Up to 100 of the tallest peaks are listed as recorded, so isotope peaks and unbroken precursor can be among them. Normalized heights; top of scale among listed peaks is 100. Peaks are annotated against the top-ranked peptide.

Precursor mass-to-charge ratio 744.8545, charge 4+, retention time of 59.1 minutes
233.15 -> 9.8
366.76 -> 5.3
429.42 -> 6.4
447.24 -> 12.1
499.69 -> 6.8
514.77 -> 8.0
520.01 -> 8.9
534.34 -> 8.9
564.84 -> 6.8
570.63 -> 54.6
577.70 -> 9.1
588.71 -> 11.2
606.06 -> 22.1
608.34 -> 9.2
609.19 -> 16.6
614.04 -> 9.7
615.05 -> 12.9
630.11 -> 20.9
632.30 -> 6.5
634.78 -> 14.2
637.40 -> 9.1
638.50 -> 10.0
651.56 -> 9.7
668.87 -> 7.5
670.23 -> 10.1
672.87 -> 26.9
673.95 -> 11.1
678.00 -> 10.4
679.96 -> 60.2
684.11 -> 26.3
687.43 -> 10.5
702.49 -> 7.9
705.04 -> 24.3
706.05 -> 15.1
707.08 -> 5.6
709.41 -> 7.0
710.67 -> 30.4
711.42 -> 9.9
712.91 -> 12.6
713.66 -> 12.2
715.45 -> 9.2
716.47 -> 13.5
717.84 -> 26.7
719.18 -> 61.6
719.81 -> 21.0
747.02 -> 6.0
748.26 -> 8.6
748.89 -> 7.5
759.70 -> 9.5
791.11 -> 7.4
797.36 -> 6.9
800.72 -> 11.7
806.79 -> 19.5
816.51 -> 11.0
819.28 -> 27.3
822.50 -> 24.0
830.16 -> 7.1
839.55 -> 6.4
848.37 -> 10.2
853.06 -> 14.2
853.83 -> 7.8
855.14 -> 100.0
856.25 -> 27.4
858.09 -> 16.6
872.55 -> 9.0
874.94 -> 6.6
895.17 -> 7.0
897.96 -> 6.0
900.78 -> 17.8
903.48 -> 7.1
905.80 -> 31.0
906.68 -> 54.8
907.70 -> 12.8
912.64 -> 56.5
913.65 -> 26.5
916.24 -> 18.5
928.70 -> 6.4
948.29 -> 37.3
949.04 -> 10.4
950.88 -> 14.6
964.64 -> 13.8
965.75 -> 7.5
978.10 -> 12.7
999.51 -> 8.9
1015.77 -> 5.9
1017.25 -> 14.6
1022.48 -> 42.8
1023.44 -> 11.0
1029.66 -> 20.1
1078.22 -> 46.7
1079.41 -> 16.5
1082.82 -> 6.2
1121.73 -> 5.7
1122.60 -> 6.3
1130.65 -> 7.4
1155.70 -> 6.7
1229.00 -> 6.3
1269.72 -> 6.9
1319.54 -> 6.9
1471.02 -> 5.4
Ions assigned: y10 (1022.48), y14++ (748.89), y14+++ (499.69), y15++ (806.79), y16++ (855.14), y16+++ (570.63), y17++ (912.64), y18++ (948.29), y19++ (1029.66), y20++ (1078.22), y20+++ (719.18), y21++ (1121.73), y24+++ (819.28), y25+++ (853.06), b8 (822.50), b18++ (978.10), y15-H2O++ (797.36), y17-H2O++ (903.48), y25-H2O++ (1269.72), a2 (233.15), y10 M+1 (1023.44)
Proposed peptide: FLC[Carbamidomethyl]TGGVSPYADPN[Deamidated]TC[Carbamidomethyl]RGDSGGPLIVHK, probability 0.90; FLC[Carbamidomethyl]TGGVSPYADPNTC[Carbamidomethyl]R[Deamidated]GDSGGPLIVHK, probability 0.05
The site of the modification is ambiguous.
Elemental formula: C128H198N36O42S2
Error: -0.6 ppm
Explained intensity: 36%
Species: Homo sapiens
Neutral mass: 2975.389 Da
Residues whose order the peaks leave open: F1-C3, G5-V7, T15-G18, D19-K28

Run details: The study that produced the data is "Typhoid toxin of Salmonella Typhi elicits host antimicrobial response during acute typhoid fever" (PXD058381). This sample is of Homo sapiens origin. Plasma proteomics of human participants challenged with wild-type toxigenic or toxin-negative Salmonella Typhi, compared with uninfected baseline samples. The study asks which host proteins are released in response to typhoid toxin during bacteraemia. Conditions of this sample: material: blood plasma, immunodepleted of 14 abundant proteins. Digestion enzyme: trypsin. Mass spectrometer: LTQ Orbitrap Elite. Fragmentation method: CID. MS2 resolution: low (0.5 m/z tolerance).